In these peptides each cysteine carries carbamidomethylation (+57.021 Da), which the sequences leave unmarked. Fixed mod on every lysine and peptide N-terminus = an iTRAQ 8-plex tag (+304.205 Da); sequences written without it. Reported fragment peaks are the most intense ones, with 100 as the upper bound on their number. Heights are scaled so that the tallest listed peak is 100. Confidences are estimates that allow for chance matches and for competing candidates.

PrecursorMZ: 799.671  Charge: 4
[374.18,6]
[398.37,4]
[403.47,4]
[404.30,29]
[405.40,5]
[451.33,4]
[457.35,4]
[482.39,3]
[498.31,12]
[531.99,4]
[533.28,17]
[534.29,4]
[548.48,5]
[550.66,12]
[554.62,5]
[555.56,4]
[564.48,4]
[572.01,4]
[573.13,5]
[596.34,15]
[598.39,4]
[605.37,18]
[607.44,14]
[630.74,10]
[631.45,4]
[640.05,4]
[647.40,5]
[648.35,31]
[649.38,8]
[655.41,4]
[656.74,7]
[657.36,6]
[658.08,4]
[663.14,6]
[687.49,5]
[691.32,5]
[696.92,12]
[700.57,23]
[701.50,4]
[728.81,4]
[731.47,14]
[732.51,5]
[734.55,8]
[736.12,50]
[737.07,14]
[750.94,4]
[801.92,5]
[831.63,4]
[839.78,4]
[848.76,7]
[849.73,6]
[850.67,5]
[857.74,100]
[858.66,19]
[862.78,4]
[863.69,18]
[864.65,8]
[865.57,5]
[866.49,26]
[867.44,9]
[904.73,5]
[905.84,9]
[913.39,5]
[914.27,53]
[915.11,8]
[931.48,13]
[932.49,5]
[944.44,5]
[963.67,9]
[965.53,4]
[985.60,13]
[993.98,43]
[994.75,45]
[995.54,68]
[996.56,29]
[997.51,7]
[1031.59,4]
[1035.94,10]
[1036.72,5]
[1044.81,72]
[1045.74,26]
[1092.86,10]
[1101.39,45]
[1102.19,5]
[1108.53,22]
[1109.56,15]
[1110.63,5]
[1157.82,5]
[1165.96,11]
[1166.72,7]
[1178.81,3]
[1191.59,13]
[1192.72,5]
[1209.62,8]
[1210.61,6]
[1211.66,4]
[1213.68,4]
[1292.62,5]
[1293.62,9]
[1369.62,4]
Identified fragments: y(5) 963.67, y(7) 1213.68, y(7) 2+ 607.44, y(9) 2+ 700.57, y(10) 2+ 736.12, y(12) 2+ 857.74, y(13) 2+ 914.27, y(14) 2+ 993.98, y(15) 2+ 1044.81, y(15) 3+ 696.92, y(16) 2+ 1101.39, y(16) 3+ 734.55, y(17) 2+ 1165.96, y(21) 3+ 931.48, b(1) 404.30, b(2) 533.28, b(3) 648.35, b(5) 866.49, b(6) 995.54, b(6) 2+ 498.31, b(7) 1108.53, b(8) 1209.62, b(8) 2+ 605.37, b(9) 1369.62, b(12) 2+ 863.69, b(8)-H2O 1191.59, b(1) isotope 405.40, b(2) isotope 534.29, b(3) isotope 649.38, b(5) isotope 867.44, b(6) isotope 996.56, b(7) isotope 1109.56, b(8)-H2O isotope 1192.72, b(8) isotope 1210.61
Assignment: VEDM(ox)AELTCLNEASVLHNLKER (99%)
PTMs: oxidation on M4; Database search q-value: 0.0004; Protein: Myosin-9 (Myh9, Q62812); Residues: 83-104; Order not fixed by the main ion series: M4-A5, N11-E12, S14-V15, L16-H17, N18-R22

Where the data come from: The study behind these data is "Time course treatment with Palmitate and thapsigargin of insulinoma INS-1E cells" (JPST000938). organism=Rattus rattus. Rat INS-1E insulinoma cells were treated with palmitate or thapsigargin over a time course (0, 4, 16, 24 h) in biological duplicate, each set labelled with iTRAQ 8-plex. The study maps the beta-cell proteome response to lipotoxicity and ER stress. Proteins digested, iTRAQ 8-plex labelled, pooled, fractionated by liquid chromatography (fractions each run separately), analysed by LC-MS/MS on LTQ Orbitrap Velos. Recorded for this sample: material: INS-1E insulinoma cells; strain: INS-1E. The protease used was trypsin. How were the spectra acquired? On LTQ Orbitrap Velos, using CID. Fragment masses are of low resolution, good to about 0.5 m/z.